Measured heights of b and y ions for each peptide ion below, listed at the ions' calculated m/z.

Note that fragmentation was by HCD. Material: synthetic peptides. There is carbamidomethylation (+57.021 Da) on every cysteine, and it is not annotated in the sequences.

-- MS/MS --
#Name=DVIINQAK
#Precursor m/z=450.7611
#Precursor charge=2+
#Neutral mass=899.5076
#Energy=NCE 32
m/z	int	assignment
686.42	100.0	y6
573.34	95.6	y5
460.25	71.2	y4
215.10	58.9	b2
328.19	14.0	b3
346.21	13.3	y3
218.15	10.9	y2
147.11	8.9	y1
343.71	3.4	y6^2+
555.31	1.2	b5
287.17	1.0	y5^2+

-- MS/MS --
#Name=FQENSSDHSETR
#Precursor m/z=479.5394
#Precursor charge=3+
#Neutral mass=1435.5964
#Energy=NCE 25
m/z	int	assignment
581.24	100.0	y10^2+
276.13	23.8	b2
516.72	18.1	y9^2+
645.27	17.4	y11^2+
459.70	7.3	y8^2+
492.24	6.6	y4
315.15	4.0	y5^2+
416.18	3.0	y7^2+
629.30	3.0	y5
276.17	2.1	y2
405.18	2.0	b3
473.19	1.6	b8^2+
831.36	1.6	y7
744.33	1.5	y6
918.39	1.4	y8
372.67	1.1	y6^2+
175.12	1.0	y1
519.22	0.5	b4
1032.40	0.4	b9
1032.43	0.4	y9
808.31	0.4	b7
606.25	0.1	b5

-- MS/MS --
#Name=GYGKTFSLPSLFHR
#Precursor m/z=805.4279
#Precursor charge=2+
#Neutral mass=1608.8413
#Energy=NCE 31
m/z	int	assignment
756.42	100.0	y6
1204.65	71.7	y10
1103.60	51.3	y9
956.53	47.1	y8
175.12	21.9	y1
869.50	20.4	y7
507.26	17.8	b5
854.44	12.7	b8
654.32	10.1	b6
459.25	9.6	y3
406.21	9.3	b4
695.39	8.4	y12^2+
312.18	7.3	y2
221.09	6.2	b2
666.87	6.0	y11^2+
659.36	5.7	y5
741.36	5.3	b7
572.33	3.4	y4
1389.76	3.3	y12
278.11	2.5	b3
476.25	2.3	b9^2+
1332.74	2.0	y11

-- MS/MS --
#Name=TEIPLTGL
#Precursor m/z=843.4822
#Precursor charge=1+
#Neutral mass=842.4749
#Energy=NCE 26
m/z	int	assignment
500.31	100.0	y5
655.37	8.0	b6
613.39	7.6	y6
290.17	7.1	y3
441.23	5.7	b4
231.10	5.4	b2
344.18	4.9	b3
554.32	4.6	b5
712.39	2.7	b7
403.26	1.0	y4
132.10	0.2	y1
189.12	0.2	y2

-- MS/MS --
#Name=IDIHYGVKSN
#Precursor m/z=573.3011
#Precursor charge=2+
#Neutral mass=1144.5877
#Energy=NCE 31
m/z	int	assignment
402.70	100.0	y7^2+
667.34	85.3	y6
459.25	71.5	y8^2+
804.40	66.8	y7
133.06	56.2	y1
220.09	56.1	y2
504.28	53.8	y5
479.26	46.5	b4
516.76	42.1	y9^2+
348.19	41.4	y3
798.41	38.6	b7
229.12	35.3	b2
699.35	27.3	b6
642.32	25.8	b5
926.51	17.3	b8
917.48	13.8	y8

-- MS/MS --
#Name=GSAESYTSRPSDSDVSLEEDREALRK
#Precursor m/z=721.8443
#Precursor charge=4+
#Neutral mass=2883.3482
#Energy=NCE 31
m/z	int	assignment
847.41	100.0	y22^3+
764.05	42.1	y20^3+
818.40	41.0	y21^3+
890.43	40.5	y23^3+
914.11	21.3	y24^3+
730.36	16.3	y19^3+
722.89	13.1	y12^2+
145.06	10.1	b2
386.74	9.1	y6^2+
345.14	8.0	b4
973.48	7.6	y17^2+
823.92	6.8	y14^2+
673.36	6.6	y11^2+
216.10	5.0	b3
701.35	4.1	y18^3+
444.26	3.4	y7^2+
432.17	3.4	b5
649.32	2.4	y17^3+
508.78	2.3	y8^2+
573.30	2.2	y9^2+
780.40	1.5	y13^2+
881.43	1.5	y15^2+
629.84	1.4	y10^2+
924.95	1.4	y16^2+
147.11	1.1	y1
487.34	1.0	y4
939.42	0.9	b9
470.21	0.6	b9^2+
303.21	0.4	y2

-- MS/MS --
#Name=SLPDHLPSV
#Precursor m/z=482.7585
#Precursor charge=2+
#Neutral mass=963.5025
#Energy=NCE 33
m/z	int	assignment
764.39	100.0	y7
382.70	88.1	y7^2+
302.17	79.4	y3
201.12	77.0	b2
118.09	39.2	y1
205.12	30.5	y2
663.35	15.9	b6
415.26	15.2	y4
552.31	12.2	y5
667.34	10.5	y6
550.26	10.2	b5
847.43	7.9	b8

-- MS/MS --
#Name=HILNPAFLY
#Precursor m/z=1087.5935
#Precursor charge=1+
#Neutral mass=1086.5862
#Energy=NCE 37
m/z	int	assignment
251.15	100.0	b2
478.28	26.5	b4
364.23	20.1	b3
646.37	7.4	b6
295.17	4.8	y2
610.32	4.1	y5
575.33	3.1	b5

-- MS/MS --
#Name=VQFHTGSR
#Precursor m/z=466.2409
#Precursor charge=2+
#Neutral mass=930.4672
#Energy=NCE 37
m/z	int	assignment
704.35	100.0	y6
420.22	83.7	y4
557.28	73.1	y5
228.13	46.9	b2
279.14	36.6	y5^2+
319.17	32.8	y3
175.12	17.1	y1

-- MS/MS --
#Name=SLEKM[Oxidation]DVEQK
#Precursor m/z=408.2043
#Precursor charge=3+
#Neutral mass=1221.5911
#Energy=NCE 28
m/z	int	assignment
511.74	100.0	y8^2+
201.12	66.3	b2
147.11	44.5	y1
447.22	40.4	y7^2+
765.34	39.9	y6
618.31	36.3	y5
404.21	35.6	y3
275.17	33.7	y2
568.29	32.3	y9^2+
720.32	24.5	b6
360.67	8.2	b6^2+
605.30	3.8	b5
893.44	3.4	y7
458.26	2.9	b4
819.39	2.8	b7
383.18	2.8	y6^2+
330.17	2.7	b3
252.14	1.8	y4^2+

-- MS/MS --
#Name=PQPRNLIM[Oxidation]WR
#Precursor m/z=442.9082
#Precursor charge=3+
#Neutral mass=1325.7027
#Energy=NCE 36
m/z	int	assignment
175.12	100.0	y1
551.30	22.7	y8^2+
226.12	16.8	b2
361.20	8.4	y2
508.23	5.0	y3
706.40	2.4	b6
615.33	2.2	y9^2+
593.32	2.1	b5
353.70	1.4	b6^2+

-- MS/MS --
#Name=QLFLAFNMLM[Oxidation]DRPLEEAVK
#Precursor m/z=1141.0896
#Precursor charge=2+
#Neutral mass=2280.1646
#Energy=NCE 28
m/z	int	assignment
941.54	100.0	y8
389.22	91.1	b3
446.26	50.1	y4
317.22	47.6	y3
242.15	46.9	b2
573.34	45.6	b5
1020.52	43.2	y17^2+
785.44	38.6	y7
246.18	32.2	y2
1018.50	27.2	b17^2+
502.30	25.0	b4
1203.60	24.3	y10
1077.06	23.6	y18^2+
147.11	23.4	y1
1068.04	23.2	b18^2+
1316.69	23.1	y11
720.41	23.0	b6
1708.84	21.7	y14
1561.77	21.6	y13
854.92	14.4	y14^2+
890.44	13.2	y15^2+
1056.57	11.9	y9
1496.74	11.6	b12
575.30	11.5	y5
946.98	10.0	y16^2+
1779.88	9.5	y15
834.45	9.4	b7
965.49	9.4	b8
1340.64	8.7	b11